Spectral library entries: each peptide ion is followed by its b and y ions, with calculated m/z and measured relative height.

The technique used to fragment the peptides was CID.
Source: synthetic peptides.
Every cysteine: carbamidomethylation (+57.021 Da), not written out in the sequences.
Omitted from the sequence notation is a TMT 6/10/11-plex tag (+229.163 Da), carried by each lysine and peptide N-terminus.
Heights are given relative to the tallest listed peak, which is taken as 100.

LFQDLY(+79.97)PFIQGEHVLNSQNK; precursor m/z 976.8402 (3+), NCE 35
	1760.8499, 13 (b12)
	1742.9387, 1 (y13)
	1631.8073, 2 (b11)
	1574.7858, 13 (b10)
	1482.7863, 3 (y11)
	1446.7272, 23 (b9)
	1354.7277, 13 (y10)
	1333.6431, 13 (b8)
	1297.7062, 2 (y9)
	1293.6332, 12 (y19++)
	1277.1224, 12 (b19++)
	1220.0990, 4 (y18++)
	1186.5747, 2 (b7)
	1168.6636, 14 (y8)
	1156.0717, 5 (y17++)
	1112.5557, 27 (b16++)
	1098.5563, 26 (y16++)
	1089.5220, 64 (b6)
	1055.5342, 44 (b15++)
	1042.0142, 10 (y15++)
	1031.6046, 33 (y7)
	998.9922, 50 (b14++)
	949.4580, 100 (b13++)
	932.5363, 100 (y6)
	920.4994, 50 (y14++)
	871.9730, 3 (y13++)
	846.4922, 25 (b5)
	819.4522, 54 (y5)
	798.4388, 8 (y12++)
	741.8967, 8 (y11++)
	733.4082, 72 (b4)
	705.4092, 35 (y4)
	677.8674, 12 (y10++)
	649.3568, 1 (y9++)
	618.3813, 23 (b3)
	584.8354, 13 (y8++)
	490.3227, 18 (b2)
	376.2757, 11 (y1)
	343.2543, 7 (b1)

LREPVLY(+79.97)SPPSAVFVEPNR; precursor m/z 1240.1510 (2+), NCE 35
	1980.9467, 2 (y17)
	1965.0448, 13 (b15)
	1865.9764, 6 (b14)
	1851.9041, 28 (y16)
	1754.8513, 8 (y15)
	1718.9080, 18 (b13)
	1655.7830, 25 (y14)
	1619.8396, 5 (b12)
	1548.8025, 9 (b11)
	1542.6989, 6 (y13)
	1461.7704, 4 (b10)
	1364.7177, 4 (b9)
	1299.6692, 11 (y12)
	1267.6649, 19 (b8)
	1212.6372, 100 (y11)
	1180.6329, 15 (b7)
	1153.0952, 20 (b18++)
	1115.5844, 13 (y10)
	1096.0737, 6 (b17++)
	1069.0276, 21 (y18++)
	1047.5474, 9 (b16++)
	1018.5316, 10 (y9)
	990.9770, 3 (y17++)
	983.0261, 4 (b15++)
	937.6032, 15 (b6)
	933.4918, 5 (b14++)
	931.4996, 32 (y8)
	926.4557, 2 (y16++)
	877.9293, 1 (y15++)
	860.4625, 16 (y7)
	828.3951, 1 (y14++)
	824.5192, 23 (b5)
	810.4234, 2 (b12++)
	761.3940, 26 (y6)
	731.3889, 7 (b10++)
	725.4507, 3 (b4)
	650.3383, 1 (y12++)
	628.3979, 28 (b3)
	614.3256, 7 (y5)
	606.8222, 1 (y11++)
	515.2573, 9 (y4)
	499.3554, 12 (b2)
	386.2146, 18 (y3)

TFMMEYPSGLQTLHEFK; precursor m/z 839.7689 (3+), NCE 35
	1728.8539, 6 (b13)
	1615.7698, 4 (b12)
	1514.7220, 4 (b11)
	1485.8263, 6 (y11)
	1388.7736, 4 (y10)
	1386.6635, 14 (b10)
	1301.7415, 2 (y9)
	1273.5795, 11 (b9)
	1244.7201, 3 (y8)
	1216.5580, 7 (b8)
	1131.6360, 13 (y7)
	1094.0444, 4 (y16++)
	1071.5155, 6 (b16++)
	1032.4731, 89 (b6)
	1020.5103, 5 (y15++)
	1003.5774, 25 (y6)
	997.9813, 47 (b15++)
	954.9900, 8 (y14++)
	933.4600, 33 (b14++)
	902.5297, 21 (y5)
	889.4697, 3 (y13++)
	869.4099, 52 (b5)
	824.9484, 27 (y12++)
	789.4457, 100 (y4)
	743.4168, 35 (y11++)
	740.3672, 17 (b4)
	694.8904, 2 (y10++)
	652.3867, 61 (y3)
	651.3744, 13 (y9++)
	622.8636, 1 (y8++)
	609.3268, 13 (b3)
	566.3217, 11 (y7++)
	523.3442, 62 (y2)
	502.2923, 6 (y6++)
	478.2863, 5 (b2)
	451.7685, 4 (y5++)
	395.2265, 20 (y4++)
	376.2757, 20 (y1)
	331.2179, 4 (b1)

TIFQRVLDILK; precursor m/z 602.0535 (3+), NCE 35
	1428.8776, 2 (b10)
	1315.7936, 2 (b9)
	1202.7095, 6 (b8)
	1087.6825, 2 (b7)
	974.5984, 6 (b6)
	929.6233, 16 (y6)
	875.5300, 2 (b5)
	830.5549, 21 (y5)
	737.4714, 34 (y10++)
	719.4290, 21 (b4)
	717.4708, 37 (y4)
	714.9424, 21 (b10++)
	680.9293, 20 (y9++)
	658.4004, 24 (b9++)
	607.3951, 2 (y8++)
	591.3704, 23 (b3)
	544.3449, 44 (b7++)
	543.3658, 8 (y7++)
	489.3598, 71 (y2)
	487.8029, 19 (b6++)
	465.3153, 10 (y6++)
	444.3019, 32 (b2)
	438.2687, 39 (b5++)
	376.2757, 100 (y1)
	359.2390, 4 (y4++)
	331.2179, 18 (b1)
	188.6415, 3 (y1++)

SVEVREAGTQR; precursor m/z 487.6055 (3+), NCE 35
	661.3264, 4 (y6)
	644.3817, 18 (b4)
	579.8195, 4 (b9++)
	572.8071, 1 (y10++)
	545.3132, 36 (b3)
	532.2838, 4 (y5)
	529.2956, 2 (b8++)
	500.7849, 1 (b7++)
	465.2663, 7 (b6++)
	461.2467, 5 (y4)
	458.7516, 100 (y8++)
	416.2707, 3 (b2)
	400.7450, 5 (b5++)
	317.2022, 1 (b1)
	175.1190, 4 (y1)

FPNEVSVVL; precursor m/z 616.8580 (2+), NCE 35
	1002.5458, 100 (b7)
	816.4453, 9 (b5)
	588.3343, 9 (b3)
	231.1703, 36 (y2)